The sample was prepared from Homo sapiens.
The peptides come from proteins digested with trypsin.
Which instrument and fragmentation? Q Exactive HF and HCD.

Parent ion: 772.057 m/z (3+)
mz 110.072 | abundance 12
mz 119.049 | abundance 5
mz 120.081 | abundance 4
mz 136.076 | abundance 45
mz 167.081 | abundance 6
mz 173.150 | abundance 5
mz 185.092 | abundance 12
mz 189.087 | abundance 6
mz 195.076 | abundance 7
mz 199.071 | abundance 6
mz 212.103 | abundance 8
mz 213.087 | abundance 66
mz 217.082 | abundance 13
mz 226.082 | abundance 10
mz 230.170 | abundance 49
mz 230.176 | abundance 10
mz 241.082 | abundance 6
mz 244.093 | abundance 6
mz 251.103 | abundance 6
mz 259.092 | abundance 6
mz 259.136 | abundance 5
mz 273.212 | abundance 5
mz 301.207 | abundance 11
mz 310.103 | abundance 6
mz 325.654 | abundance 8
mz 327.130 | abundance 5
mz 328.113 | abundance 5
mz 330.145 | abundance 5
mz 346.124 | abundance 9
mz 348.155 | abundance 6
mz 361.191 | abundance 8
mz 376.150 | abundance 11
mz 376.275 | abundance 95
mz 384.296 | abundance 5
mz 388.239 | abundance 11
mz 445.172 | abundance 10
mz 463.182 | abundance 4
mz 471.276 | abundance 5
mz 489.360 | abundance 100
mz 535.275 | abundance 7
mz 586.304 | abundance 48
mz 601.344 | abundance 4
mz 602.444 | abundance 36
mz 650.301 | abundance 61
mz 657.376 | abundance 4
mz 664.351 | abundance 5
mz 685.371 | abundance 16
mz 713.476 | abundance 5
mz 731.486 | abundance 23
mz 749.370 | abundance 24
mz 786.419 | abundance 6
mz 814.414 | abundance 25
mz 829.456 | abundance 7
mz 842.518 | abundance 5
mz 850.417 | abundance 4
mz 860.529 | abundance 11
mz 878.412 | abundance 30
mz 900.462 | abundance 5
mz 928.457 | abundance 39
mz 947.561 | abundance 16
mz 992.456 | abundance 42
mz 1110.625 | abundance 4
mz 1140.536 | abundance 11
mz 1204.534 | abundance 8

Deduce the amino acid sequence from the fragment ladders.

The precursor sits at m/z 772.057 with charge 3+, so the neutral mass is 2313.149 Da.

y ions in order from the C-terminus, measured from water plus a proton (19.018):
y1 376.275: +357.257 = K(+229.16)
y2 489.360: +113.085 = L/I
y3 602.444: +113.084 = L/I
y4 731.486: +129.042 = E
y5 860.529: +129.043 = E
y6 947.561: +87.032 = S
y7 1110.625: +163.064 = Y
From: last y ion; to: whole peptide (MH+); difference: 1203.53 = an unread stretch

b series read N-terminus first; origin at a proton (1.007):
b1 301.207: +300.200 = A with the terminal +229.16
b2 388.239: +87.032 = S
b3 535.275: +147.036 = M(+15.99)
b4 650.301: +115.026 = D
b5 749.370: +99.069 = V
b6 878.412: +129.042 = E
b7 992.456: +114.044 = N
b9 1204.534: +212.078 = possibly D + P

Combined: [+229.1629]-ASM[+15.9949]DVEN[212.078 Da]YSEELLK[+229.1629]. These steps give only the mass of each gap. L = Leu or Ile.

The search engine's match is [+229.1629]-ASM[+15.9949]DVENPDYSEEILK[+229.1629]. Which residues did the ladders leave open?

Gap 212.078 -> PD (212.080)
Its calculated mass is 2313.145 Da, and the precursor gives 2313.149.

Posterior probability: 99%
Identified fragments: 489.36 (y2), 376.28 (y1), 213.09 (int. PD), 650.30 (b4), 230.17 (cleaved tag), 586.30 (b4-64), 136.08 (immonium Y), 992.46 (b7), 928.46 (b7-64), 602.44 (y3), 878.41 (b6), 814.41 (b6-64), 749.37 (b5), 731.49 (y4), 947.56 (y6), 685.37 (b5-64), 217.08 (int. SE), 185.09 (int. PD-28), 376.15 (int. PDY), 301.21 (b1), 388.24 (b2), 1140.54 (b9-64), 860.53 (y5), 226.08 (int. EN-18), 346.12 (int. SEE), 1204.53 (b9), 212.10 (int. NP), 535.28 (b3), 259.09 (int. EE), 244.09 (int. EN), 251.10 (int. YS), 199.07 (int. SE-18), 189.09 (int. SE-28), 241.08 (int. EE-18), 713.48 (y4-18), 273.21 (a1), 471.28 (b3-64), 842.52 (y5-18), 327.13 (int. NPD), 328.11 (int. SEE-18), 463.18 (int. PDYS), 1110.63 (y7), 850.42 (a6)